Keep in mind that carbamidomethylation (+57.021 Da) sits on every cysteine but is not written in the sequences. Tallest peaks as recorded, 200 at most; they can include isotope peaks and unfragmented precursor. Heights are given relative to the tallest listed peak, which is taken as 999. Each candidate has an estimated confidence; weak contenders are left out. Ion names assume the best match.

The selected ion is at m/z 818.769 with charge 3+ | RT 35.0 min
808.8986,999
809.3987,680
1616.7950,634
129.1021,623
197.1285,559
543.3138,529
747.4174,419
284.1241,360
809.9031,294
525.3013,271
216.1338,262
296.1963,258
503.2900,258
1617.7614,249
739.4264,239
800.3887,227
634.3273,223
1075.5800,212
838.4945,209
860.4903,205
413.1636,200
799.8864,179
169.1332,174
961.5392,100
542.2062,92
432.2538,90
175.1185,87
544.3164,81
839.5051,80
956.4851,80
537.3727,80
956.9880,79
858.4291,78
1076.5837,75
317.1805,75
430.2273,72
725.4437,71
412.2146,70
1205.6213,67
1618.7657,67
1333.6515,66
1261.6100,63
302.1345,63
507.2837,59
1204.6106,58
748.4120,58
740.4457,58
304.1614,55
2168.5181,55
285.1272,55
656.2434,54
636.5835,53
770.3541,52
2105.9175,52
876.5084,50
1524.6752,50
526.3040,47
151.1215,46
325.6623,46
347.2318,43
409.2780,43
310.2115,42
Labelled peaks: internal PV-CO = 169.13; y1+ = 175.12; internal PV = 197.13; internal SK = 216.13; b3-H2O+ = 284.12; b3-H2O+ isotope = 285.13; internal PVV = 296.20; b3+ = 302.13; y2+ = 304.16; internal LPV = 310.21; internal TSK = 317.18; internal LPVV = 409.28; b4-H2O+ = 412.21; internal PGEE = 413.16; b4+ = 430.23; y3+ = 432.25; y4+ = 503.29; b5-H2O+ = 525.30; b5-H2O+ isotope = 526.30; internal PGEEE = 542.21; b5+ = 543.31; b5+ isotope = 544.32; y5+ = 634.33; internal PGEEEN = 656.24; b7+ = 739.43; y6+ = 747.42; y14-H2O++ = 799.89; y14-NH3++ = 800.39; y14++ = 808.90; y14++ isotope = 809.40; y14++ 2nd isotope = 809.90; b8+ = 838.49; b8+ isotope = 839.51; y15++ = 858.43; y7+ = 860.49; y17++ = 956.49; y17++ isotope = 956.99; y8+ = 961.54; y9+ = 1075.58; y9+ isotope = 1076.58; y10+ = 1204.61; y10+ isotope = 1205.62; y11+ = 1333.65; y14+ = 1616.80
Best candidate: (+42.01)-ATSKLPVVPGEEENTILMAKER
Match probability: 99%
Formula: C106H180N28O36S
Calculated monoisotopic mass: 2453.2836 Da
Matched intensity: 84%
Bond coverage: 16 of 21
From protein: Interferon-inducible GTPase 5 (IRGC, Q6NXR0)
Residues: 2-23
Species: Homo sapiens
Stretches of unproven order: A1-S3, P6-V7, P9-E11

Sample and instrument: The sample under study is from Homo sapiens. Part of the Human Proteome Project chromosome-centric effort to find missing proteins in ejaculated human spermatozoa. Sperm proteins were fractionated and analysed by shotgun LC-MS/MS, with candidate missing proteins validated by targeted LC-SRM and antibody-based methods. Digestion protease: trypsin. The experiment used HCD for fragmentation.